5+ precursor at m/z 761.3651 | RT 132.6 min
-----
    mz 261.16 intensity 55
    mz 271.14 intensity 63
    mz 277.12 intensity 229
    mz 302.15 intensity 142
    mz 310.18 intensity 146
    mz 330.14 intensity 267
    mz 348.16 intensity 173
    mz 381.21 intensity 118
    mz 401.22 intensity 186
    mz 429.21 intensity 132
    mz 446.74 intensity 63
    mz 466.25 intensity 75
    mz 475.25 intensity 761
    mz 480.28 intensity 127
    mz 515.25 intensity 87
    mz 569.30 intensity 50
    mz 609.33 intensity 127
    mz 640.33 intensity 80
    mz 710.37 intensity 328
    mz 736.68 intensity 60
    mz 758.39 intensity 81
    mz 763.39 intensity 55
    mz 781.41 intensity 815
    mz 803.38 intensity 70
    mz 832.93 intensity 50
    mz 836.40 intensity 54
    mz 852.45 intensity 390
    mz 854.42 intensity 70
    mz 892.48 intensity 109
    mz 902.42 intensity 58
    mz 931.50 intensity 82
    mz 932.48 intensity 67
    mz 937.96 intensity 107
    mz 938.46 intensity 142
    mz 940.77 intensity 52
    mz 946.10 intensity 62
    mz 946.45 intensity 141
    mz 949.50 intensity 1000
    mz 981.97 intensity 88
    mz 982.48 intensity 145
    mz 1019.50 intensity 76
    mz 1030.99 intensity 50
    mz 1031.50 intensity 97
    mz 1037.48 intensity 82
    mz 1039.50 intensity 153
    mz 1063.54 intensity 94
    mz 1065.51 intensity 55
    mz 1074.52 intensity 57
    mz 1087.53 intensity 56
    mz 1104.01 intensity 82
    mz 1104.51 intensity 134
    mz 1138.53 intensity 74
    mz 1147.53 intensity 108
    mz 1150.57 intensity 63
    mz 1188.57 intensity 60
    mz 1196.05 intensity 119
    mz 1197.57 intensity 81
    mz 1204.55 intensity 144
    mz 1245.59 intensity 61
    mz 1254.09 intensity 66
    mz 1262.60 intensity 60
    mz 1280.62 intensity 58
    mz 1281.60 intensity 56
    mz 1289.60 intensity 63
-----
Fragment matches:
  310.18 y2
  381.21 y3
  480.28 y4
  609.33 y5
  710.37 y6
  781.41 y7
  852.45 y8
  949.50 y9
  475.25 y9++
  1063.54 y10
  1150.57 y11
  277.12 b2
  348.16 b3
  938.46 b16++
  1039.50 b18++
  1262.60 b22++
  1065.51 b29+++
  931.50 y9-H2O
  932.48 y9-NH3
  466.25 y9-H2O++
  854.42 y16-H2O++
  330.14 b3-H2O
  429.21 b4-H2O
  1030.99 b18-NH3++
  1087.53 b19-NH3++
  1254.09 b22-NH3++
  261.16 int FI
  271.14 int VGN
  569.30 int PAATEV
  1031.50 b18-NH3++ 13C
Top candidate: EFAVGNVETHFIEHHKSDLFADESNPAATEVAYK (confidence 0.90)
Formula: C170H248N44O56
Precursor mass error: -0.5 ppm
Intensity explained: 67%
Bond coverage: 15 of 33
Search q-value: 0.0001
Measured neutral mass: 3801.789 Da
Stretches of unproven order: E1-F2, V4-K16, S17-D18, L19-D22, Y33-K34

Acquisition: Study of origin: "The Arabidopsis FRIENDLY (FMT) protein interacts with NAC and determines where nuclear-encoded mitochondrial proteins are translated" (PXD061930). This one is from Arabidopsis thaliana. Recorded for this sample: material: seedlings; time: 8 days growth, 6 h biotin labelling; medium: liquid medium; extract: streptavidin-purified biotinylated proteins, on-bead trypsin digest. Protease for the digest: trypsin. For these measurements the instrument was Q Exactive Plus.